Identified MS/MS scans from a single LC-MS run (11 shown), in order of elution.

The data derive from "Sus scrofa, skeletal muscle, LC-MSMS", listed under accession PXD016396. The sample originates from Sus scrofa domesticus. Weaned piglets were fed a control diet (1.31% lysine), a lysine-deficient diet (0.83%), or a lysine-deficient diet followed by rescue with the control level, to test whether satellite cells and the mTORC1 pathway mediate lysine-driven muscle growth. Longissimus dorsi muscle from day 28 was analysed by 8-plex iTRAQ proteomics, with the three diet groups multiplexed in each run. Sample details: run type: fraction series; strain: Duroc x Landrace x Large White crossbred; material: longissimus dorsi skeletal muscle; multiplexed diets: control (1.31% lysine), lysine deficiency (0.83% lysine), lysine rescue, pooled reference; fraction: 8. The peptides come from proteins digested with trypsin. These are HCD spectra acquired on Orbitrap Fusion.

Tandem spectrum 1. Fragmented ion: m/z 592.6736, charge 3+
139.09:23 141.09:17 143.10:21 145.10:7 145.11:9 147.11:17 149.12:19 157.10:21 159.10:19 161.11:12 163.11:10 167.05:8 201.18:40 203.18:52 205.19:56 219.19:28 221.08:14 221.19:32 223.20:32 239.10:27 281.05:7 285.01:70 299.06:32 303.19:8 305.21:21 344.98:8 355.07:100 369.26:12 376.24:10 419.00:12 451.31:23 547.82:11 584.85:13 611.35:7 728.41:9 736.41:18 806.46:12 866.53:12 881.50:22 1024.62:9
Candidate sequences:
1) [+304.2054]-K[+304.2054]NENAC[+57.0215]K[+304.2054] (0.90)
Bond coverage: 4 of 6
Neutral mass: 1774.999 Da
Fragment assignments:
- b1^2, 369.26
- y1, 451.31
- b4^2, 547.82
- y2, 611.35

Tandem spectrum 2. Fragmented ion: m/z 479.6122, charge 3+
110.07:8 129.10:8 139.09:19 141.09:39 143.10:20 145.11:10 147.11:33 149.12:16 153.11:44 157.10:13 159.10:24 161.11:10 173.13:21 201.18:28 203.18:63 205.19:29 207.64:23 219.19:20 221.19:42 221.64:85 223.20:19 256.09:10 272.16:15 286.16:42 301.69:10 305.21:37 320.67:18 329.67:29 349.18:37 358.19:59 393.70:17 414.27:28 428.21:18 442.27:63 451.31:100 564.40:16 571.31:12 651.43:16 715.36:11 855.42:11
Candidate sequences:
1) [+304.2054]-HESGASIK[+304.2054] (0.99)
Bond coverage: 7 of 7
Neutral mass: 1435.815 Da
Fragment assignments:
- H immonium, 110.07
- b1^2, 221.64
- int ASI, 272.16
- b2^2, 286.16
- b3-H2O^2, 320.67
- b3^2, 329.67
- b4-H2O^2, 349.18
- b4^2, 358.19
- b5^2, 393.70
- a1, 414.27
- b6-H2O^2, 428.21
- b1, 442.27
- y1, 451.31
- y2, 564.40
- b2, 571.31
- y3, 651.43
- b4, 715.36
- b6-H2O, 855.42

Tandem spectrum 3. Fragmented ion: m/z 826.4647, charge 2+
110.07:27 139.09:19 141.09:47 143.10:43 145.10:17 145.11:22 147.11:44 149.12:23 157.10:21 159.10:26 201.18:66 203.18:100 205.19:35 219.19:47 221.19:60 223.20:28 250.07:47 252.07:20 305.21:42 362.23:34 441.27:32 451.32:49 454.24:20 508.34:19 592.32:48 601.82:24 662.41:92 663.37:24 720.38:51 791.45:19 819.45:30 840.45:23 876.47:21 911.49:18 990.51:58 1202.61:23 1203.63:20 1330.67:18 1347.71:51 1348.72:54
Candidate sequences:
1) [+304.2054]-GTEAGVGNPGGK[+304.2054] (0.99)
Bond coverage: 8 of 11
Neutral mass: 1650.915 Da
Fragment assignments:
- b1, 362.23
- y1, 451.32
- y2, 508.34
- b3, 592.32
- y4, 662.41
- b5, 720.38
- a6, 791.45
- b6, 819.45
- b7, 876.47
- b8, 990.51

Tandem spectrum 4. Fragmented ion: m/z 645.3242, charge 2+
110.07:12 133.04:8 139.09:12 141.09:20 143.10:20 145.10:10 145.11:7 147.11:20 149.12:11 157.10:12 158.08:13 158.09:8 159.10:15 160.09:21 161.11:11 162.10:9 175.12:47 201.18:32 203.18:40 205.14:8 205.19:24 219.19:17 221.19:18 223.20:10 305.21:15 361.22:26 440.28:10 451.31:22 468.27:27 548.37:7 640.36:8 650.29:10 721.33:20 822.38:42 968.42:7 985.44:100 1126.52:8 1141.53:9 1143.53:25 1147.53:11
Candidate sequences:
1) [+304.2054]-YTAC[+57.0215]ESVR (0.99)
Bond coverage: 5 of 7
Neutral mass: 1288.634 Da
Fragment assignments:
- C(cam) immonium, 133.04
- y1-NH3, 158.09
- y1, 175.12
- y3, 361.22
- a1, 440.28
- b1, 468.27
- b3, 640.36
- y5, 650.29
- y6, 721.33
- y7, 822.38

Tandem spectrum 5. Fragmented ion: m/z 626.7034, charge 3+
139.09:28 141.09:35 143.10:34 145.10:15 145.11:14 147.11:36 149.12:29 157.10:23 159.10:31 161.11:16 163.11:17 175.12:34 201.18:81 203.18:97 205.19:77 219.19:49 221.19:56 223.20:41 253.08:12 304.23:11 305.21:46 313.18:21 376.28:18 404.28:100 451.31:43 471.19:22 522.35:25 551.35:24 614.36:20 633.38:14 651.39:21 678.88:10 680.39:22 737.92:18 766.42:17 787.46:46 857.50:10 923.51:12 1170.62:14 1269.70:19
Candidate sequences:
1) [+304.2054]-VFEK[+304.2054]DEAK[+304.2054] (0.99)
Bond coverage: 7 of 7
Neutral mass: 1877.088 Da
Fragment assignments:
- a1, 376.28
- b1, 404.28
- y1, 451.31
- y2, 522.35
- b2, 551.35
- b5^2, 614.36
- y3-H2O, 633.38
- y3, 651.39
- b6^2, 678.88
- b3, 680.39
- y7^2, 737.92
- y4, 766.42

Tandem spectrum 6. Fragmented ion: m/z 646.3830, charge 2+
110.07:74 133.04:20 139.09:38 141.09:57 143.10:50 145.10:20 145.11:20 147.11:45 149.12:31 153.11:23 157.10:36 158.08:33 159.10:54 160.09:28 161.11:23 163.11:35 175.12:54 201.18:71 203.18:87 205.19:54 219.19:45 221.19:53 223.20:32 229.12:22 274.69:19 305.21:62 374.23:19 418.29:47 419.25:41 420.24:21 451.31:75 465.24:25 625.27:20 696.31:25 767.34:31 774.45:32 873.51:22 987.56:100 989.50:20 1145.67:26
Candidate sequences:
1) [+304.2054]-NVASQLSIR (0.90)
Bond coverage: 3 of 8
Neutral mass: 1290.751 Da
Fragment assignments:
- y1, 175.12
- b1, 419.25
- y7, 774.45
- y8, 873.51

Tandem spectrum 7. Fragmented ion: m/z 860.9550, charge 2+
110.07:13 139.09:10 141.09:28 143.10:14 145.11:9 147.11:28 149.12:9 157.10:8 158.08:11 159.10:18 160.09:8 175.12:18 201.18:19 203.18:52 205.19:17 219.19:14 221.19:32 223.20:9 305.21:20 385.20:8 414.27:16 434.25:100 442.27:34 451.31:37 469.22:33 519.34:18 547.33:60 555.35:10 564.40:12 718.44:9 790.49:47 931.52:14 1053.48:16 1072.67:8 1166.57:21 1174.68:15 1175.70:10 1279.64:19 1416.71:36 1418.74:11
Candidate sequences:
1) [+304.2054]-HILGQNVADYMR (0.90)
Bond coverage: 5 of 11
Neutral mass: 1719.895 Da
Fragment assignments:
- H immonium, 110.07
- y1, 175.12
- a1, 414.27
- b1, 442.27
- y3, 469.22
- b2, 555.35
- y9, 1053.48
- y10, 1166.57
- y11, 1279.64

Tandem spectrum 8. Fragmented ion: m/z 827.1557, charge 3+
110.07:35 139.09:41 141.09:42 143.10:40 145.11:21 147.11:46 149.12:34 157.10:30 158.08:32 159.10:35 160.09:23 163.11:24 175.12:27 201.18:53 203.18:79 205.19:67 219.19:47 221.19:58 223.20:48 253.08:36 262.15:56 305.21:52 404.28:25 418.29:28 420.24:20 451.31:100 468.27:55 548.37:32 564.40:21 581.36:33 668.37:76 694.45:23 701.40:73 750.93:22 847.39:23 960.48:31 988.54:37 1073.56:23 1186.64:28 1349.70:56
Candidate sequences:
1) [+304.2054]-FK[+304.2054]GPFTDVVTTNLK[+304.2054] (0.90)
Bond coverage: 4 of 13
Neutral mass: 2478.445 Da
Fragment assignments:
- y1, 451.31
- y2, 564.40
- b7^2, 701.40
- b8^2, 750.93

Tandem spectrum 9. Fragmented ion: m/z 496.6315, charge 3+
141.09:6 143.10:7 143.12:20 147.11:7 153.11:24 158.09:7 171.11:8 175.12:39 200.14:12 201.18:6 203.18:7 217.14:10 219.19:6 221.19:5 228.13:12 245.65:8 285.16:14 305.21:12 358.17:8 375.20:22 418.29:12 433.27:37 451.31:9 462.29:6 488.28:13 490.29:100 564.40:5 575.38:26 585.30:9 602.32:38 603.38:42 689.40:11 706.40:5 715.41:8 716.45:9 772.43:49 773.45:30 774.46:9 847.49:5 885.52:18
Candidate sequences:
1) [+304.2054]-QGLLGINIAER (0.99)
Bond coverage: 9 of 10
Neutral mass: 1486.873 Da
Fragment assignments:
- int GL-CO, 143.12
- y1-NH3, 158.09
- int GL, 171.11
- y1, 175.12
- int IN-CO, 200.14
- int IN, 228.13
- int GIN, 285.16
- y3-NH3, 358.17
- y3, 375.20
- b1, 433.27
- a2, 462.29
- y4, 488.28
- b2, 490.29
- a3, 575.38
- y5-NH3, 585.30
- y5, 602.32
- b3, 603.38
- y6, 715.41
- y7, 772.43
- y8, 885.52

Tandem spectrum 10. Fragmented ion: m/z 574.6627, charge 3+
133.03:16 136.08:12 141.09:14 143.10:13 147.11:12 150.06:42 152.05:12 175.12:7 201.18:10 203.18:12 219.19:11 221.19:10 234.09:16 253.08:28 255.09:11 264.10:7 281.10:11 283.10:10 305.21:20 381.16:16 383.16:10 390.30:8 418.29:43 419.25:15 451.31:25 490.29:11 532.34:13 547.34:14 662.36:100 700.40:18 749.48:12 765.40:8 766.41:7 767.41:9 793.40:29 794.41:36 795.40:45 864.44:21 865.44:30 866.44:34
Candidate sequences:
1) [+304.2054]-NLFETLPLDSIR (0.90)
Bond coverage: 4 of 11
Neutral mass: 1720.966 Da
Fragment assignments:
- y1, 175.12
- b1, 419.25
- b2, 532.34
- y6, 700.40

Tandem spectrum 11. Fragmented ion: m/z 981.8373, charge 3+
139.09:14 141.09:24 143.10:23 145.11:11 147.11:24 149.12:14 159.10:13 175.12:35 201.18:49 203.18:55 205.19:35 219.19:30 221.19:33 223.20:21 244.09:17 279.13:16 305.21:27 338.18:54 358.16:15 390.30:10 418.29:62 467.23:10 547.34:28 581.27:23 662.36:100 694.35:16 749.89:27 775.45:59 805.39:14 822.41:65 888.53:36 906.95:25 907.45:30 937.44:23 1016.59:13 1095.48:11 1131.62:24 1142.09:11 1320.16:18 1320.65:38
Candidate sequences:
1) [+304.2054]-LEDLLQDAQDEK[+304.2054]DQLNEYR (0.99)
Bond coverage: 15 of 18
Neutral mass: 2942.490 Da
Fragment assignments:
- y1, 175.12
- int QD, 244.09
- y2, 338.18
- int EDL, 358.16
- a1, 390.30
- b1, 418.29
- y3, 467.23
- b2, 547.34
- y4, 581.27
- b3, 662.36
- y5, 694.35
- y9^2, 749.89
- b4, 775.45
- y6-NH3, 805.39
- y6, 822.41
- b5, 888.53
- y12^2, 906.95
- y12^2 isotope, 907.45
- y7, 937.44
- b6, 1016.59
- b7, 1131.62